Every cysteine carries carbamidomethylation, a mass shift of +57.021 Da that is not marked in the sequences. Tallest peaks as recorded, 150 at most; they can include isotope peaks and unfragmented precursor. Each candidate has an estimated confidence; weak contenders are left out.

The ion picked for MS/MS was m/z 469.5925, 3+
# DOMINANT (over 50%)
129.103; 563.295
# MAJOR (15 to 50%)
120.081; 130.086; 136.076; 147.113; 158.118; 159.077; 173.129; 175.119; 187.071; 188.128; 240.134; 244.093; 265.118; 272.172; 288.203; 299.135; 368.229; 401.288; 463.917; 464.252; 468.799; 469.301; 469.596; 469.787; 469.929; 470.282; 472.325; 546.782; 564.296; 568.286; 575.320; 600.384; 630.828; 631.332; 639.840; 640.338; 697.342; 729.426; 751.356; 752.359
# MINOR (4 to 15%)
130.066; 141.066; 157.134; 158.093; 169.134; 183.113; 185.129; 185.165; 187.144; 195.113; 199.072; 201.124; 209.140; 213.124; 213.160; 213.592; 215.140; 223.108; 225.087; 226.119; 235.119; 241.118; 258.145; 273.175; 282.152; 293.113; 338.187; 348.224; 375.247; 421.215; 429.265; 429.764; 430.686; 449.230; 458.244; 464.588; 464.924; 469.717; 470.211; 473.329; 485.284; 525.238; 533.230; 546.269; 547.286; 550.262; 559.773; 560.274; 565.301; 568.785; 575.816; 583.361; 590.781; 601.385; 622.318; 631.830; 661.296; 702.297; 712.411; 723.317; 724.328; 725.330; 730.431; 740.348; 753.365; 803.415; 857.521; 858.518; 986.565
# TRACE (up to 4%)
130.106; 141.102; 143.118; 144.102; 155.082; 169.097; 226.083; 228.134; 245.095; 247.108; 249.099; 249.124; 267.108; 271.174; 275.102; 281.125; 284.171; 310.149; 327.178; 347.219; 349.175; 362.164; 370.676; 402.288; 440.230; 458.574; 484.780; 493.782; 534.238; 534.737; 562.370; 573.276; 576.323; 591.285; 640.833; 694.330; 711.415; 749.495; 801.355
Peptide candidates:
1. KEYEKEQALIR (confidence 0.99)
PTMs: none; Elemental formula: C62H103N17O20; Monoisotopic mass: 1405.7565 Da; Protein match: Titin (TTN, Q8WZ42); Position in protein: 1216-1226; Measured neutral mass: 1405.756 Da; Residues whose order the peaks leave open: none
Assignments:
175.119 y1
729.426 y6
472.325 y4
463.917 parent-17(3+)
600.384 y5
469.596 parent(3+)
639.840 y10(2+)
575.320 y9(2+)
464.252 parent-17(3+) iso1
630.828 y10-18(2+)
640.338 y10(2+) iso1
469.929 parent(3+) iso1
136.076 Y immonium
240.134 b2-18
288.203 y2
401.288 y3
631.332 y10-18(2+) iso1
857.521 y7
730.431 y6 iso1
473.329 y4 iso1
429.265 y7(2+)
986.565 y8
601.385 y5 iso1
464.588 parent-17(3+) iso2
631.830 y10-18(2+) iso2
429.764 y7(2+) iso1
241.118 b2-17
158.093 y1-17
533.230 b4-17
583.361 y5-17
464.924 parent-17(3+) iso3
258.145 b2
858.518 y7 iso1
711.415 y6-18
493.782 y8(2+)
534.238 b4-17 iso1
484.780 y8-18(2+)
271.174 y2-17
402.288 y3 iso1

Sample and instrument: Source species: Homo sapiens. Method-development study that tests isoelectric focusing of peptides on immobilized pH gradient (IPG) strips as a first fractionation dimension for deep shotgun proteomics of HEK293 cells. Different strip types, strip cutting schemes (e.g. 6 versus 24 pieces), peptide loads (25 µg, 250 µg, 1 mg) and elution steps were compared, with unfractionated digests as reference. Recorded for this sample: run type: fraction series; strain: HEK293; material: cells; dose: 250 µg peptide; fraction: 05. Frag. method: HCD.